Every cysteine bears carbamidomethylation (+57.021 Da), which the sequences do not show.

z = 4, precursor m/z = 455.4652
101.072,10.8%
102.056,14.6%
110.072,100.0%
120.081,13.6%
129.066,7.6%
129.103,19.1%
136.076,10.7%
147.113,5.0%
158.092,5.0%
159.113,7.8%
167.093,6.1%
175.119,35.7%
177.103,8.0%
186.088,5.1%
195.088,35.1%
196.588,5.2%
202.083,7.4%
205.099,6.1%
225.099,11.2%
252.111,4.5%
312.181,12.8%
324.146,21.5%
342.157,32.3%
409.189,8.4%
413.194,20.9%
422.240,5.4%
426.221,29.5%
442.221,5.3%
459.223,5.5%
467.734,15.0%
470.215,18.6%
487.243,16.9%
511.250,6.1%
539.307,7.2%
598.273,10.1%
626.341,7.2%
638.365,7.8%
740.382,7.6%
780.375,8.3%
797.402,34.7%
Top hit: HGFAGQEASHGNSLNHR, 0.99
Calculated monoisotopic mass: 1817.8306 Da
Mass error: +0.6 ppm
Source protein: Large ribosomal subunit protein uL3m (mrpl9, Q1K8T6)
Residues: 232-248
Species: Neurospora crassa
Order not shown by the fragments: H1-G2, E7-A8
Annotated peaks:
* 110.072 = Imm-H
* 175.119 = y1
* 195.088 = b2
* 797.402 = y7
* 342.157 = b3
* 426.221 = y3
* 324.146 = b3-H2O
* 413.194 = b4
* 470.215 = b5
* 467.734 = y8 2+
* 102.056 = Imm-E
* 120.081 = Imm-F
* 312.181 = y2
* 225.099 = internal SH
* 101.072 = Imm-Q
* 598.273 = b6
* 780.375 = y7-NH3
* 129.066 = internal AG
* 740.382 = y6
* 202.083 = internal NS
* 539.307 = y4
* 626.341 = y5
* 167.093 = a2
* 511.250 = y9 2+
* 205.099 = y3-NH3 2+
* 459.223 = y8-NH3 2+
* 442.221 = a5
* 186.088 = internal GQ
* 158.092 = y1-NH3
* 252.111 = internal NH

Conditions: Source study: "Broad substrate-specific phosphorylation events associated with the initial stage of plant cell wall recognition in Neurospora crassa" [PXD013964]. Species of origin: Neurospora crassa. Sample conditions: strain: FGSC 2489; genotype: wild type; medium: Vogel's salts, pre-grown on 2% sucrose; treatment: D-galacturonic acid + L-rhamnose; dose: 1 mM each; time: 2 minute. Enzyme used for proteolysis: trypsin. Which instrument? Q Exactive.